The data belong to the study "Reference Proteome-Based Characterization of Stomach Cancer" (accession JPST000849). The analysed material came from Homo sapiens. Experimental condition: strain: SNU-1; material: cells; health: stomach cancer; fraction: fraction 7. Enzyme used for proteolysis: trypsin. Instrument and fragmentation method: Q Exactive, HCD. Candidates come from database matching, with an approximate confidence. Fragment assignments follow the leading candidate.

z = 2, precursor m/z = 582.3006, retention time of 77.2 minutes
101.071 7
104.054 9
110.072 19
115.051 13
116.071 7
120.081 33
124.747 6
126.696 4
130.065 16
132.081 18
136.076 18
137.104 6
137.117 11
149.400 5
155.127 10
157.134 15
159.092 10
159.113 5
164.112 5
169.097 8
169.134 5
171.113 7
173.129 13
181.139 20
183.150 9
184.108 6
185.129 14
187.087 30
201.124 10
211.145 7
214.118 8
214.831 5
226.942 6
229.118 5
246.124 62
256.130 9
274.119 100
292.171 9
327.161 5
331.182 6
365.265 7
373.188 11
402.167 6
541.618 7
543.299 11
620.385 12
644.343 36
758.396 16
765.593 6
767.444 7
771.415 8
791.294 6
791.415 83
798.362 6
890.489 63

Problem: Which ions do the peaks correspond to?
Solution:
y1 181.139
y4 543.299
y5 644.343
y6 791.415
y7 890.489
b2 274.119
b3 373.188
y1-NH3 164.112
y2-NH3 292.171
a2 246.124
Q immonium 101.071
F immonium 120.081
Y immonium 136.076
W immonium 159.092

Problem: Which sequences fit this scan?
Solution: SWVFTYAQR[Label:13C(6)]
Confidence in the match: firm

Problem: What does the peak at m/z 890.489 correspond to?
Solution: m/z 890.489 represents y7, namely the last 7 residues (VFTYAQR), charge 1+.

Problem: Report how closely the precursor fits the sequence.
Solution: Compared with the calculated m/z (582.3006), the error amounts to 0.0 ppm.